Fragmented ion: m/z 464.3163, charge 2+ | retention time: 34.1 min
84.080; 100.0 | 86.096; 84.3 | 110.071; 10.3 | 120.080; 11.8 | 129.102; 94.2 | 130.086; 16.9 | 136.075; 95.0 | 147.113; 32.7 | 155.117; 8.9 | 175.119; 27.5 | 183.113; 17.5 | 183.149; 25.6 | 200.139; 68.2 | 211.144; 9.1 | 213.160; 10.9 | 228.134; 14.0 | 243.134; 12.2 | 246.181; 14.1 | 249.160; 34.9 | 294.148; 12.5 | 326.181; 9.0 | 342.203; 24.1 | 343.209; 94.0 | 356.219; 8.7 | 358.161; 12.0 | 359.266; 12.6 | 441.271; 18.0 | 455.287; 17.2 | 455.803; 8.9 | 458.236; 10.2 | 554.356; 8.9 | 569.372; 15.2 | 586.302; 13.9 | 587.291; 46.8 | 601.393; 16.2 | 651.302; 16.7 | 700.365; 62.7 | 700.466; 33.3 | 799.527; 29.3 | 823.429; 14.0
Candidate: KVVLEIVK (99%)
Modified residues: none | Monoisotopic mass: 926.6165 Da | Precursor error: +1.7 ppm | Share of listed intensity explained: 46% | Bond coverage: 6 of 7 | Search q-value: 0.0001 | Source protein: SCP family extracellular subfamily protein (TGME49_239890, A0A125YJB6) | Taxon: Toxoplasma gondii | Neutral mass: 926.618 Da
Marked peaks: 147.11 [y1], 246.18 [y2], 359.27 [y3], 601.39 [y5], 700.47 [y6], 799.53 [y7], 569.37 [b5], 129.10 [y1-18], 130.09 [y1-17], 211.14 [b2-17], 455.80 [precursor-17^2+], 342.20 [int. VLE], 356.22 [int. LEI], 441.27 [int. VVLE], 455.29 [int. VLEI], 84.08 [immonium K-17], 86.10 [immonium L/I]

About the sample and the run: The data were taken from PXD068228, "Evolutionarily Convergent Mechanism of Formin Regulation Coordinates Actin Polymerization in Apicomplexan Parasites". Sample source (organism): Toxoplasma gondii ME49. Sample details: strain: ME49; extract: in-gel tryptic digest. Enzymatic digestion was performed using trypsin. The peptides were measured on Orbitrap Eclipse.